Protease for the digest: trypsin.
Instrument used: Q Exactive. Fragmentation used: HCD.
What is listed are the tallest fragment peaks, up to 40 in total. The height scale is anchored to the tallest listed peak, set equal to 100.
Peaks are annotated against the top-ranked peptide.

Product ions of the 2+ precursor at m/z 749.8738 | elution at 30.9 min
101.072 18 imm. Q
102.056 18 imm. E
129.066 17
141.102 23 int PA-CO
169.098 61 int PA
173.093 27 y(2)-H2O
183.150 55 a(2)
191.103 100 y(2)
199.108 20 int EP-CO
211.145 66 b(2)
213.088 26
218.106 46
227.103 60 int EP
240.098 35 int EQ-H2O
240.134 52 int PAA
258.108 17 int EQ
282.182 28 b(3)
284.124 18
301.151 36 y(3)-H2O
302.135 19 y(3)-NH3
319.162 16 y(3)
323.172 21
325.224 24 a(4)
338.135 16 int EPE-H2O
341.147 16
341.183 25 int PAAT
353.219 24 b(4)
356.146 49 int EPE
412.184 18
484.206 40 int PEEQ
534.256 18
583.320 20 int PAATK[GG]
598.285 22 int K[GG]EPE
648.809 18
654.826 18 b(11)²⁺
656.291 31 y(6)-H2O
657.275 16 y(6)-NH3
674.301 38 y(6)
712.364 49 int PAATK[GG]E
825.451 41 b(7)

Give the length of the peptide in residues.
13 amino acid residues.

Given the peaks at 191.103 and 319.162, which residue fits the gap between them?
Here the gap is 128.059, a match for glutamine (Q) with its residue mass of 128.059.

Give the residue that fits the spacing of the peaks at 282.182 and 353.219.
The difference is 71.037, which corresponds to alanine (A), residue mass 71.037.

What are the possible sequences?
- IPAATK[GG]EPEEQTA [99%]

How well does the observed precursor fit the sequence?
The calculated m/z equals 749.8728; accordingly, the error equals +1.3 ppm.

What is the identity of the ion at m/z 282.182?
m/z 282.182 is assigned as b(3), that is, the first 3 residues (IPA), charge 1+.

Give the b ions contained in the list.
b2, b3, b4, b7 and b11.

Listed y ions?
y2, y3 and y6.